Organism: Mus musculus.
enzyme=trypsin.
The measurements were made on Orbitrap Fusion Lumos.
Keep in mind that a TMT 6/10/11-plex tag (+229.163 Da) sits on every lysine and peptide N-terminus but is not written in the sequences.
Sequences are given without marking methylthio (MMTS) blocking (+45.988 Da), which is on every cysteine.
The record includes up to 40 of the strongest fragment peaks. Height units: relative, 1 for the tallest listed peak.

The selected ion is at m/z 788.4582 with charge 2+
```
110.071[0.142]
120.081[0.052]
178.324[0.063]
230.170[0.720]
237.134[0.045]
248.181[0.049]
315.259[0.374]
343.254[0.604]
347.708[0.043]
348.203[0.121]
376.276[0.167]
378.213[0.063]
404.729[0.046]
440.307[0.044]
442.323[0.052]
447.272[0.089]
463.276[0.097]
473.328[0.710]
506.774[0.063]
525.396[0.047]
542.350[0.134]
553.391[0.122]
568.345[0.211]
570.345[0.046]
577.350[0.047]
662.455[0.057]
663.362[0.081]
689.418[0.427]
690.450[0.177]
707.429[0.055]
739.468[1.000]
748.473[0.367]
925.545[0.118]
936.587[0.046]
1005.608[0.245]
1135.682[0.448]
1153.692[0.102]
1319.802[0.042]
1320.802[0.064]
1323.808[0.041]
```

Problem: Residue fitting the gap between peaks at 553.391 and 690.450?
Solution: The gap equals 137.059 and corresponds to histidine (H), which has a residue mass of 137.059.

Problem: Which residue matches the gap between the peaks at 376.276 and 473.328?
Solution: The interval measures 97.052 and matches proline (P), residue mass 97.053.

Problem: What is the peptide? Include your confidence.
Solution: IPLHVFS(ph)PK (0.99)

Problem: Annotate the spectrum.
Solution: 110.071 [immonium H], 120.081 [immonium F], 230.170 [intact tag], 237.134 [HV internal], 315.259 [a1], 343.254 [b1], 348.203 [PLH internal], 376.276 [y1], 440.307 [b2], 447.272 [PLHV internal], 463.276 [y6-H3PO4²⁺], 473.328 [y2], 525.396 [a3], 542.350 [y3-H3PO4], 553.391 [b3], 568.345 [y8-H3PO4²⁺], 662.455 [a4], 689.418 [y4-H3PO4], 690.450 [b4], 739.468 [p-H3PO4²⁺], 925.545 [y6-H3PO4], 936.587 [b6], 1005.608 [b7-H3PO4], 1135.682 [y8-H3PO4]

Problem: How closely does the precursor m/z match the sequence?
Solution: Calculated m/z: 788.4568; error: +1.7 ppm.